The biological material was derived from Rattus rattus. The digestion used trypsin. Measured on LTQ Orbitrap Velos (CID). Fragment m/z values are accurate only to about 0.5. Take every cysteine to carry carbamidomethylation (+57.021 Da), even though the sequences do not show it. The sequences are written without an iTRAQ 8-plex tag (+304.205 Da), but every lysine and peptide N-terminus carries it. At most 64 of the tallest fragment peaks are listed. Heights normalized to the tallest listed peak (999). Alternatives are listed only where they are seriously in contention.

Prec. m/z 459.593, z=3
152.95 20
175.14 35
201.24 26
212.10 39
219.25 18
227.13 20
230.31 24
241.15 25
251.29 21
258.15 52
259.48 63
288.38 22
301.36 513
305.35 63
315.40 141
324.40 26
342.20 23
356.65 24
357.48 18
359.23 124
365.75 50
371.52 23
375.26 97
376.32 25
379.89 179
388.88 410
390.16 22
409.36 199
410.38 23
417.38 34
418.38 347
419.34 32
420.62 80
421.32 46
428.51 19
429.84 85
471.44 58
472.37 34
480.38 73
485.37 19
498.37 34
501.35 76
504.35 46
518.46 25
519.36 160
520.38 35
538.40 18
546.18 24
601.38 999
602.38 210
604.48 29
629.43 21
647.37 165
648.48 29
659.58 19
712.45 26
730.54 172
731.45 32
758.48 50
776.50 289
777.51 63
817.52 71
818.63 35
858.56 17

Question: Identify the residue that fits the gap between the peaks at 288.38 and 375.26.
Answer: Measured gap 86.88 versus residue mass 87.03: a match to serine (S).

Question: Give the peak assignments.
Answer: y1 = 175.14, y2 = 288.38, y3 = 375.26, y4 = 504.35, y5 = 601.38, y5++ = 301.36, y6 = 730.54, y6++ = 365.75, y7 = 858.56, y7++ = 429.84, y8++ = 480.38, b1 = 418.38, b2 = 519.36, b3 = 647.37, b4 = 776.50, b4++ = 388.88, y6-H2O = 712.45, b2-H2O = 501.35, b3-H2O = 629.43, b4-H2O = 758.48, b4-H2O++ = 379.89, y3 iso1 = 376.32, b1 iso1 = 419.34, b2 iso1 = 520.38, y5 iso1 = 602.38, b3 iso1 = 648.48, y6 iso1 = 731.45, b4 iso1 = 777.51

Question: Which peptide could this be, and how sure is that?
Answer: LTQEPESIR, probability 99%

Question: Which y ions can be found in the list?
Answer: y1, y2, y3, y4, y5, y6, y7 and y8.

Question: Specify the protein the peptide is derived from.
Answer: Clathrin light chain B (Cltb, P08082, Rattus norvegicus), residues 96 to 104.

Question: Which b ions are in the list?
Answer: b1, b2, b3 and b4.